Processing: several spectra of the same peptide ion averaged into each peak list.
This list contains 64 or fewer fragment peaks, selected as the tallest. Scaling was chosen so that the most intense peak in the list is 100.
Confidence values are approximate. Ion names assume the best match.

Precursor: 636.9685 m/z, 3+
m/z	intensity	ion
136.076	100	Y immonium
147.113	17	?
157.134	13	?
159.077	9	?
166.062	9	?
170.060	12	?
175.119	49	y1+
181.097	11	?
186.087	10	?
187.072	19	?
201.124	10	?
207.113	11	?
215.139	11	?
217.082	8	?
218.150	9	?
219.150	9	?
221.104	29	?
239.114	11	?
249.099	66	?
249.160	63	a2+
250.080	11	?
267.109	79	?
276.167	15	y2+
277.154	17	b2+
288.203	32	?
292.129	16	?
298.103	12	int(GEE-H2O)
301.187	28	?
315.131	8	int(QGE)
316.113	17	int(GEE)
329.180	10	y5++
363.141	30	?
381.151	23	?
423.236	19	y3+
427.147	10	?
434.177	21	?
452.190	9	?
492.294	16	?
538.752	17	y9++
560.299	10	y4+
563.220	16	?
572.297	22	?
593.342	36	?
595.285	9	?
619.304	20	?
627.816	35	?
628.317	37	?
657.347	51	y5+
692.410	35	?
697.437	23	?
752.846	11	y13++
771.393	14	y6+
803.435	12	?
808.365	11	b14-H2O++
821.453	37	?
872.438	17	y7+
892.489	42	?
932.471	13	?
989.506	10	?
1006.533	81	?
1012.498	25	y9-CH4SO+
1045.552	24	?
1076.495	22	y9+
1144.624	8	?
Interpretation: IYQGEEIGM[Oxidation]TNPHFTR (99%)
Modified residues: oxidation on M9 | Elemental formula: C83H125N23O27S | Theoretical neutral mass: 1907.8836 Da | Share of listed intensity explained: 33% | Backbone bonds with an ion: 10 of 15 | From protein: Trehalose-6-phosphate hydrolase (treC, P28904) | Species: Escherichia coli | Residues the ladder does not order: I1-Y2, G4-I7, G8-M9

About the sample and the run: Species sampled: Escherichia coli. Peptides were fragmented with HCD.